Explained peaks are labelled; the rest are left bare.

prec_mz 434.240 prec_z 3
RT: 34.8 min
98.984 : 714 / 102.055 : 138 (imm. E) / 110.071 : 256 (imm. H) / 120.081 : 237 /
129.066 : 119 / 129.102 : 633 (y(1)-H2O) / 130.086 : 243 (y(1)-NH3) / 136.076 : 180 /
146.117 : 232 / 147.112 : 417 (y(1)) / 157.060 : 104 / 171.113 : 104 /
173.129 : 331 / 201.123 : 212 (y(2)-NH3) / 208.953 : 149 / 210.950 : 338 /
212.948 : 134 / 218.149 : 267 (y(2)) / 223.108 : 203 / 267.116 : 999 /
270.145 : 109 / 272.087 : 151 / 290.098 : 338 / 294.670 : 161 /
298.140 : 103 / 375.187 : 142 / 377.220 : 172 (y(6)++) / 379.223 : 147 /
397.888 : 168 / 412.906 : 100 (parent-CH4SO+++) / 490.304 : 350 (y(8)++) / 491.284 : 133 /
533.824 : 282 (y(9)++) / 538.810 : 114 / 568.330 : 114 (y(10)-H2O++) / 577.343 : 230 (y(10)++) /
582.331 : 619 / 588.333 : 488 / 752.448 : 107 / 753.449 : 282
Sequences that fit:
- M(ox)SSLLERLHAK	0.99
PTMs: oxidation on M1 | Formula: C55H97N17O17S | Explained intensity: 33% | Cleavages seen: 6 of 10 | Protein match: Mediator of RNA polymerase II transcription subunit 1 (Med1, Q925J9) | Residues: 16-26 | Order not shown by the fragments: E6-H9

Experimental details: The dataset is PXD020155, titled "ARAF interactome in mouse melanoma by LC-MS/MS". The biological source of the sample is Mus musculus. Sample details: strain: NRAS-mutated mouse melanoma cells; material: cultured melanoma cells; medium: HAM F-12 with 10% fetal bovine serum; extract: anti-ARAF immunoprecipitation, on-bead tryptic digest. Cleavage enzyme: trypsin. MS2 spectra: HCD, acquired on Q Exactive HF-X.